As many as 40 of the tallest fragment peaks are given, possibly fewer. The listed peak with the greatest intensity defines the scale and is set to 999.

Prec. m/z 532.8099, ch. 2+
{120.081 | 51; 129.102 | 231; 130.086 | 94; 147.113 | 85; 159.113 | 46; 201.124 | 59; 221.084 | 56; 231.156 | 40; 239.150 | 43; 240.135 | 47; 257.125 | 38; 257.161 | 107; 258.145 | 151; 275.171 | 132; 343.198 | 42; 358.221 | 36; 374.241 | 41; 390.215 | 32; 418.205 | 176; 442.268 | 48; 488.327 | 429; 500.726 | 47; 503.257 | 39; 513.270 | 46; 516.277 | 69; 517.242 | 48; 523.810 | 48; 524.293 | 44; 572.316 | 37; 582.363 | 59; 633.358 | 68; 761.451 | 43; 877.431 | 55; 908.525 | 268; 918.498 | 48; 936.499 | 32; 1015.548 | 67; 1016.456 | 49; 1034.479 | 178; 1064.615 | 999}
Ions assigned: 147.113 y1+, 275.171 y2+, 633.358 y5+, 761.451 y6+, 908.525 y7+, 918.498 b8+, 130.086 y1-NH3+, 257.161 y2-H2O+, 258.145 y2-NH3+, 129.102 a2+, 523.810 precursor-H2O++, 524.293 precursor-NH3++, 1064.615 precursor+, 120.081 F immonium
Sequences that fit:
* GVFKETKQK [0.99]
PTMs: none; Share of listed intensity explained: 56%; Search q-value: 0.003; Taxon: Homo sapiens; Observed mass: 1063.605 Da; Order not shown by the fragments: G1-V2, E5-K7

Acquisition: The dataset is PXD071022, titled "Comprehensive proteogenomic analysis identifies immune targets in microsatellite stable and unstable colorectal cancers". Sample origin: Homo sapiens. Measurement was carried out with no protease digestion. Recorded on Orbitrap Ascend.